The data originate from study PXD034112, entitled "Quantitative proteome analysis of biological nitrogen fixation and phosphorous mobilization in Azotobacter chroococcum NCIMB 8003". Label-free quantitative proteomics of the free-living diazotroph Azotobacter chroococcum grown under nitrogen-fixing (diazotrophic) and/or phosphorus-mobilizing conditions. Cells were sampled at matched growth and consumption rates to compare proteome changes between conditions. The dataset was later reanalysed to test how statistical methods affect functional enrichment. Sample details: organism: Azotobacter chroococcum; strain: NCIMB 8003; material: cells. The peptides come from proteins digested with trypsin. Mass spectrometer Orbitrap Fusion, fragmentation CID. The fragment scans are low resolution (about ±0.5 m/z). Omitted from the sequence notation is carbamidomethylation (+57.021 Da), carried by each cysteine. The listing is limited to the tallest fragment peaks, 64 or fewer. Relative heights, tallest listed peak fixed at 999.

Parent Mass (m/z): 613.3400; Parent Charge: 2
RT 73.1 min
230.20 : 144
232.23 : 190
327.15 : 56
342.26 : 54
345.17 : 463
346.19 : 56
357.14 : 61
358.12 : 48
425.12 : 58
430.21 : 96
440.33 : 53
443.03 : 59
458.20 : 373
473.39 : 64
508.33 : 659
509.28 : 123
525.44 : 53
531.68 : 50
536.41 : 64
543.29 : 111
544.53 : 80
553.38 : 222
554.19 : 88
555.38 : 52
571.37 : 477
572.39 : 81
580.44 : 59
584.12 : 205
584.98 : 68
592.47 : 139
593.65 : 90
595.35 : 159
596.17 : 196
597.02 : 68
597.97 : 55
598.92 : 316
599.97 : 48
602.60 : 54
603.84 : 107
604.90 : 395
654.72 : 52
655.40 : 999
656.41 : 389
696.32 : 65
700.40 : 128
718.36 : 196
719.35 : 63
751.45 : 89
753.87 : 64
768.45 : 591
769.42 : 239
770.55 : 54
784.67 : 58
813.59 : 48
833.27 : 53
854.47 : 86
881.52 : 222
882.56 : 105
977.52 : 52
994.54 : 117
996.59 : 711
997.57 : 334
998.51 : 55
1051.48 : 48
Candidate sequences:
* TQDLLFYLGR 99%
PTMs: none | Theoretical neutral mass: 1224.6503 Da | Precursor error: +12.4 ppm | Intensity explained: 67% | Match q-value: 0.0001 | Order taken from the database: T1-Q2, D3-L4, Y7-L8
Fragment annotation: 230.20 -> b2 | 232.23 -> y2 | 345.17 -> b3 or y3 | 430.21 -> a4 | 440.33 -> b4-H2O | 458.20 -> b4 | 508.33 -> y4 | 509.28 -> y4 M+1 | 553.38 -> b5-H2O | 554.19 -> b5-H2O M+1 | 571.37 -> b5 | 572.39 -> b5 M+1 | 655.40 -> y5 | 656.41 -> y5 M+1 | 700.40 -> b6-H2O | 718.36 -> b6 | 719.35 -> b6 M+1 | 751.45 -> y6-NH3 | 768.45 -> y6 | 769.42 -> y6 M+1 | 881.52 -> y7 or b7 | 977.52 -> b8-NH3 | 994.54 -> b8 | 996.59 -> y8 | 997.57 -> y8 M+1 | 1051.48 -> b9